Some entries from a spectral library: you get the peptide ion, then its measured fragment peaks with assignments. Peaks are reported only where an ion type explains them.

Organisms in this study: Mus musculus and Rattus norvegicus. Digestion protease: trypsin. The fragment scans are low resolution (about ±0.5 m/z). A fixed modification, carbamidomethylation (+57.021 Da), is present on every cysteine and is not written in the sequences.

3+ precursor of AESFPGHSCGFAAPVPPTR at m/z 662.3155
453.35 (115) [y4-NH3]
470.24 (491) [y4]
515.79 (186) [b10(2+)]
551.39 (192) [y5-H2O]
569.43 (146) [y5]
580.36 (132) [b11-H2O(2+)]
586.67 (295) [y11(2+)]
615.70 (436) [b12-H2O(2+)]
624.74 (541) [b12(2+)]
630.40 (281) [y12(2+)]
666.35 (1000) [y6]
737.50 (302) [y7]
758.43 (181) [b15(2+)]
775.79 (253) [y15(2+)]
808.55 (133) [y8]
849.45 (225) [y16(2+)]
892.98 (228) [y17(2+)]
Chance of being right: 99%